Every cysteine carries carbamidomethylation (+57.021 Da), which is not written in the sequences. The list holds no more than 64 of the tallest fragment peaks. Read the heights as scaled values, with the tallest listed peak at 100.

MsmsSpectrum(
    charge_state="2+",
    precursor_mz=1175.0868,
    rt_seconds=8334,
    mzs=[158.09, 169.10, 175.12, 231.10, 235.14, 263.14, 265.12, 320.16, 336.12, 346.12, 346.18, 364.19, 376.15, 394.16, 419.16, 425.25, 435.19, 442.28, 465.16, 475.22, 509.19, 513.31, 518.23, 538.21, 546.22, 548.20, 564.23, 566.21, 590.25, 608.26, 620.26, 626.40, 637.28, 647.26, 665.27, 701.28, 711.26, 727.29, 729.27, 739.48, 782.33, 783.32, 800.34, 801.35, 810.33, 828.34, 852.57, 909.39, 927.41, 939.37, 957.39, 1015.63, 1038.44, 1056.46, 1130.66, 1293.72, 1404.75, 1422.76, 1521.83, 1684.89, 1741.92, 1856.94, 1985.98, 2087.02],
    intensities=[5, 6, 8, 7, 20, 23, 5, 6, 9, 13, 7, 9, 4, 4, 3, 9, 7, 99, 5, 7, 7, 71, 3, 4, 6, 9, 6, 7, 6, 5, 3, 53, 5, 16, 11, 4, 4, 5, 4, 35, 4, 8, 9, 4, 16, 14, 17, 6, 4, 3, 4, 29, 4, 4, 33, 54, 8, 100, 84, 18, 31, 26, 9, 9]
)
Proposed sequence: VYTEDGYVEYDYLILAPGIR (confident, 99%)
PTMs: none
Theoretical neutral mass: 2348.1576 Da
Intensity explained: 91%
From protein: Flavocytochrome C sulfide dehydrogenase (dhsU, O66598)
Position in protein: 128-147
Precursor neutral mass: 2348.159 Da
Order not shown by the fragments: V1-Y2, P17-I19
Explained peaks: y12 (1422.76) | y4 (442.28) | y13 (1521.83) | y5 (513.31) | y11 (1293.72) | y6 (626.40) | y7 (739.48) | y10 (1130.66) | y15 (1741.92) | y9 (1015.63) | y16 (1856.94) | b2 (263.14) | a2 (235.14) | y14 (1684.89) | y8 (852.57) | b7-H2O (810.33) | b6-H2O (647.26) | b7 (828.34) | internal TED (346.12) | b6 (665.27) | y18 (2087.02) | y17 (1985.98) | b3 (364.19) | internal DGY (336.12) | y4-NH3 (425.25) | y12-H2O (1404.75) | y1 (175.12) | b3-H2O (346.18) | internal TE (231.10) | internal YTED (509.19) | internal DGYV (435.19) | b4-H2O (475.22) | b5-H2O (590.25) | b8-H2O (909.39) | internal GYV (320.16) | internal AP (169.10) | internal YT (265.12) | b5 (608.26) | a6 (637.28) | internal EDGY (465.16) | b9 (1056.46) | internal YTE-H2O (376.15) | b8 (927.41) | b9-H2O (1038.44) | internal YTE (394.16)

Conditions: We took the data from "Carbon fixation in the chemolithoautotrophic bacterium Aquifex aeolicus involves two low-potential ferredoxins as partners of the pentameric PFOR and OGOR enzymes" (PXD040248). The sample originates from Aquifex aeolicus. Sample details: strain: VF5; material: cells; medium: SME mineral medium with H2/CO2 and thiosulfate; time: late exponential phase; extract: soluble fraction. Digestion protease: trypsin. Precursors were fragmented using HCD; instrument: Q Exactive.